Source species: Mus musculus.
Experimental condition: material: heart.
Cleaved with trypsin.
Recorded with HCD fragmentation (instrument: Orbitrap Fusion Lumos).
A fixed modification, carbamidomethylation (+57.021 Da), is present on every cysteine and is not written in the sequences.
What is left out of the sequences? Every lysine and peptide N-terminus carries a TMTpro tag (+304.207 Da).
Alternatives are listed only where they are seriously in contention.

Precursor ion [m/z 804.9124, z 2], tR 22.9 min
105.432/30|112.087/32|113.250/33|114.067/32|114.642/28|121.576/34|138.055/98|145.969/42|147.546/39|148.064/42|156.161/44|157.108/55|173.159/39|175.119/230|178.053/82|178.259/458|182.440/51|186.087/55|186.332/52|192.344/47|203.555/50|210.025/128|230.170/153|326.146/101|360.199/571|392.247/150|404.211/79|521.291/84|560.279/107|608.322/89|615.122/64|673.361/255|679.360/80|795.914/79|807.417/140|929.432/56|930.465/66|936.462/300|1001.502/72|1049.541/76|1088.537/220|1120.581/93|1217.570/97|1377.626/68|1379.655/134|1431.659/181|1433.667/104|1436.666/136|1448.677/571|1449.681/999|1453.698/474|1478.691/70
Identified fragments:
| m/z | ion |
|---|---|
| 175.119 | y1 +R |
| 360.199 | y3 +GQ |
| 560.279 | y5 +AE |
| 673.361 | y6 +L |
| 930.465 | y8 +QE |
| 1001.502 | y9 +A |
| 1088.537 | y10 +S |
| 1217.570 | y11 +E |
| 392.247 | b1 +S |
| 521.291 | b2 +E |
| 608.322 | b3 +S |
| 679.360 | b4 +A |
| 807.417 | b5 +Q |
| 936.462 | b6 +E |
| 1049.541 | b7 +L |
| 1120.581 | b8 +A |
| 157.108 | y1-H2O |
| 795.914 | prec-H2O++ |
| 112.087 | immonium R-NH3 |
Potential peptides:
1. SESAQELAEGQR: confident, 99%
Modified residues: only the fixed ones
Error: +1.7 ppm
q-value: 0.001
Species: Mus musculus
Termini: one end was not made by the enzyme
Order not fixed by the main ion series: G10-Q11